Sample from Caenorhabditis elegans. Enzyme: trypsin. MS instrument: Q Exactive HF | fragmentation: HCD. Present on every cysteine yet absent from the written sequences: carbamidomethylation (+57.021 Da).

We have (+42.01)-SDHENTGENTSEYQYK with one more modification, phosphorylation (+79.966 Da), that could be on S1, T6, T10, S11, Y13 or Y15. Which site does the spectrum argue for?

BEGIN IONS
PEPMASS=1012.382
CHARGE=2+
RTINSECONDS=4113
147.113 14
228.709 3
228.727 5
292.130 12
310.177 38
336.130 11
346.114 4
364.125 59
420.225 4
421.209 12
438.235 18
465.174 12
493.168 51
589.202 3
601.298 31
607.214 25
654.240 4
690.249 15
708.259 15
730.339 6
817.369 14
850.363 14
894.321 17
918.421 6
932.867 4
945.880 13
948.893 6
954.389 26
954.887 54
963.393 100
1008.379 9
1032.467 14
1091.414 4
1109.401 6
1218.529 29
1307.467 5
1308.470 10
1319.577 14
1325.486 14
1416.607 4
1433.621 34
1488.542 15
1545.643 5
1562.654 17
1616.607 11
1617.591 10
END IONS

y14^2 at 850.363, y12 at 1433.621 and y13 at 1562.654 can be matched with the modification on S1, but not with it on T6. Agreement with y10 at 1218.529, y12 at 1433.621 and y13 at 1562.654 is found for S1 but not for T10. Ion(s) y10 at 1218.529, y12 at 1433.621 and y13 at 1562.654: match for S1, no match for S11. Site assignment: S1 ((+42.01)-S(+79.97)DHENTGENTSEYQYK).

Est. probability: 99%
Peak identities: 963.39 precursor-H3PO4^2; 364.13 b3-H3PO4; 493.17 b4-H3PO4; 310.18 y2; 1433.62 y12; 601.30 y4; 1218.53 y10; 607.21 b5-H3PO4; 438.24 y3; 1562.65 y13; 894.32 b8-H3PO4; 1488.54 b13-H3PO4; 708.26 b6-H3PO4; 850.36 y14^2; 817.37 y6; 147.11 y1; 1325.49 b12-H3PO4; 1319.58 y11; 1032.47 y8; 292.13 internal YQ; 421.21 y3-NH3; 1616.61 b14-H3PO4; 730.34 y5; 918.42 y7; 1545.64 y13-NH3; 420.23 y3-H2O